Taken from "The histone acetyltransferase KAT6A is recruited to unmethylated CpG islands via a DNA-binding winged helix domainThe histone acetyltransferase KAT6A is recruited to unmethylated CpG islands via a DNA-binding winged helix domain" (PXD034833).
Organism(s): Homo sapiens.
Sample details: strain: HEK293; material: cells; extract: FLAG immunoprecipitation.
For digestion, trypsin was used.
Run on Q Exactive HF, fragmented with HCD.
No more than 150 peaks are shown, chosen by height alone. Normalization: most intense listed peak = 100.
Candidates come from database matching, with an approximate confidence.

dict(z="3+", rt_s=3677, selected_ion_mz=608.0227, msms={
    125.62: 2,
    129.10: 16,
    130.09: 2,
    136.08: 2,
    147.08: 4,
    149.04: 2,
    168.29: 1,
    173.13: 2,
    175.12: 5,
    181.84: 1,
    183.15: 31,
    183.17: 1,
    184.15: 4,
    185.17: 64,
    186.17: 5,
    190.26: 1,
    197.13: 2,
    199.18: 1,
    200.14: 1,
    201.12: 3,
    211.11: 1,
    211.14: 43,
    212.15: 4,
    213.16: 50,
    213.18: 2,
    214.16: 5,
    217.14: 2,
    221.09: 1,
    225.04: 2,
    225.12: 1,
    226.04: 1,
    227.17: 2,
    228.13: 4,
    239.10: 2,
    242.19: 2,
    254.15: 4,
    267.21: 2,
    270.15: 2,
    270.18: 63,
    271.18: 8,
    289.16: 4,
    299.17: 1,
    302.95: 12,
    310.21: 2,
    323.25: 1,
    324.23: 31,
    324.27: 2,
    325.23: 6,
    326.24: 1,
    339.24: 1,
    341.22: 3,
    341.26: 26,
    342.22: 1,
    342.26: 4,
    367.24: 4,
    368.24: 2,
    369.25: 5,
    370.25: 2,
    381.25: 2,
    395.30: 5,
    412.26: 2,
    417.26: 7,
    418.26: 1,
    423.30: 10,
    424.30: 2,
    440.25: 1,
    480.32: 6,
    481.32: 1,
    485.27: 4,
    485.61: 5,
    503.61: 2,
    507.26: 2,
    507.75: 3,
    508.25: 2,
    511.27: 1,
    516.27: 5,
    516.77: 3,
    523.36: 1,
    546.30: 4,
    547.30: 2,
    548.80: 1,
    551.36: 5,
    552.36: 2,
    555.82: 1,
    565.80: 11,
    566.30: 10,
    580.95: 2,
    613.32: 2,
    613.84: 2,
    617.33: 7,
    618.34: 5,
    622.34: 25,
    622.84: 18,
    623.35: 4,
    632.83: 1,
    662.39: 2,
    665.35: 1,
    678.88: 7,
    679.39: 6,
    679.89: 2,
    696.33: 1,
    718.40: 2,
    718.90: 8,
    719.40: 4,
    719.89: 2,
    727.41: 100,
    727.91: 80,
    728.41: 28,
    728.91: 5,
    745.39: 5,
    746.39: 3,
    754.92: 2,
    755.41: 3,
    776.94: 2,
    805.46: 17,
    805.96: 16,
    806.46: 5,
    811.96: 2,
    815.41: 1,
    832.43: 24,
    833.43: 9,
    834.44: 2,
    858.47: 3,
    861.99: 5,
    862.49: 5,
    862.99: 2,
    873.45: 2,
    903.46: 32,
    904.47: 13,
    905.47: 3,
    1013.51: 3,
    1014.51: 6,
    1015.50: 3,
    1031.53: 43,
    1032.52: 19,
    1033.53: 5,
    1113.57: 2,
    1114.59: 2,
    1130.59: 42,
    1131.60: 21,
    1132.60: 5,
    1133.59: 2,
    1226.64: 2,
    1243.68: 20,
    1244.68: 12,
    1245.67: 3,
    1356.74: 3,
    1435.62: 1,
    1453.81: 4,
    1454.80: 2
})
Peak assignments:
mz,ion
175.12,y1
183.15,int. PI-CO
184.15,int. PI-CO M+1
185.17,a2
186.17,a2 M+1
197.13,int. VP
199.18,int. II-CO
200.14,int. VQ-CO
211.14,int. PI
212.15,int. PI M+1
213.16,b2
214.16,b2 M+1
227.17,int. II
228.13,int. VQ
242.19,a3
254.15,int. GVP
270.18,b3
271.18,b3 M+1
289.16,y2
299.17,int. VQA
310.21,int. VPI
324.23,int. PII
325.23,int. PII M+1
341.22,int. IVQ
341.26,a4
342.22,int. IVQ M+1
342.26,a4 M+1
367.24,int. LGVP
368.24,int. LGVP M+1
369.25,b4
370.25,b4 M+1
412.26,int. IVQA
417.26,y3
418.26,y3 M+1
423.30,int. VPII
424.30,int. VPII M+1
507.26,y9-H2O++
507.75,y9-NH3++
508.25,y9-NH3++ M+1
516.27,y9++
516.77,y9++ M+1
546.30,y4
547.30,y4 M+1
551.36,int. PIIVQ
552.36,int. PIIVQ M+1
565.80,y10++
566.30,y10++ M+1
613.84,y11-NH3++
617.33,y5
618.34,y5 M+1
622.34,y11++
622.84,y11++ M+1
623.35,y11++ M+2
678.88,y12++
679.39,y12++ M+1
679.89,y12++ M+2
718.40,y13-H2O++
718.90,y13-NH3++
719.40,y13-NH3++ M+1
727.41,y13++
727.91,y13++ M+1
728.41,y13++ M+2
728.91,y13++ M+3
745.39,y6
746.39,y6 M+1
776.94,y14++
805.46,y15++
805.96,y15++ M+1
806.46,y15++ M+2
815.41,y7-NH3
832.43,y7
833.43,y7 M+1
861.99,y16++
862.49,y16++ M+1
862.99,y16++ M+2
903.46,y8
904.47,y8 M+1
905.47,y8 M+2
1013.51,y9-H2O
1014.51,y9-NH3
1031.53,y9
1032.52,y9 M+1
1033.53,y9 M+2
1113.57,y10-NH3
1130.59,y10
1131.60,y10 M+1
1132.60,y10 M+2
1133.59,y10 M+3
1226.64,y11-NH3
1243.68,y11
1244.68,y11 M+1
1245.67,y11 M+2
1356.74,y12
1453.81,y13
1454.80,y13 M+1
Assignment: VLGVPIIVQASQAEKNR
Confidence: very high, 99%
Also possible: none
PTMs: none
Molecular formula: C80H140N24O24
Share of listed intensity explained: 89%
Backbone bonds with an ion: 16 of 16
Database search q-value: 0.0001
Organism: Homo sapiens
Order not fixed by the main ion series: none